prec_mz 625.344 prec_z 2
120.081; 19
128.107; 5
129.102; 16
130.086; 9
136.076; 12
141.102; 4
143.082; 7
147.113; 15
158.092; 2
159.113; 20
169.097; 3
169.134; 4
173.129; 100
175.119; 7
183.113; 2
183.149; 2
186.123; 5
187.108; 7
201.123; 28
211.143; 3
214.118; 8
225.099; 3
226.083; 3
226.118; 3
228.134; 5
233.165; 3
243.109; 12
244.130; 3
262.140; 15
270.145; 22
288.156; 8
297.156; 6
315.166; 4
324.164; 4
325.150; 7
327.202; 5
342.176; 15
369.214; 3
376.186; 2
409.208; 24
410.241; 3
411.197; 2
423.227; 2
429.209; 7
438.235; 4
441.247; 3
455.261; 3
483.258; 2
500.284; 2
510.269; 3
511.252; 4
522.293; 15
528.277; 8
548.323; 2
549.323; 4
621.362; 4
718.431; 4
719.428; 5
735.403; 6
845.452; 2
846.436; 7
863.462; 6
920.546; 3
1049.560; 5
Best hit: SLSVQNVIFDK - 0.99
Modified residues: none
Formula: C56H92N14O18
Bond coverage: 9 of 10
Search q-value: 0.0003
Source protein: Lipoprotein (TDE_2414, Q73JK4)
Residues: 140-150
Organism: Treponema denticola
Residues whose order the peaks leave open: S1-L2
Matched peaks:
147.113 → y1
262.140 → y2
409.208 → y3
522.293 → y4
621.362 → y5
735.403 → y6
863.462 → y7
1049.560 → y9
201.123 → b2
288.156 → b3
129.102 → y1-H2O
130.086 → y1-NH3
244.130 → y2-H2O
845.452 → y7-H2O
846.436 → y7-NH3
423.227 → y7-H2O++
183.113 → b2-H2O
270.145 → b3-H2O
369.214 → b4-H2O
173.129 → a2
159.113 → internal-SV-CO
169.097 → internal-SV-H2O
186.123 → internal-NV-CO
187.108 → internal-SV
214.118 → internal-NV
228.134 → internal-VQ
243.109 → internal-QN
297.156 → internal-SVQ-H2O
315.166 → internal-SVQ
327.202 → internal-NVI
342.176 → internal-VQN
376.186 → internal-IFD
429.209 → internal-SVQN
441.247 → internal-VQNV
455.261 → internal-QNVI
120.081 → F immonium

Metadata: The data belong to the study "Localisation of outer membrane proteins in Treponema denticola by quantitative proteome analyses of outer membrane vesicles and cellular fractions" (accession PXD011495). Organism of origin: Treponema denticola ATCC 35405. Sample conditions: strain: ATCC 35405. Proteolytic enzyme: trypsin. Instrument = Q Exactive.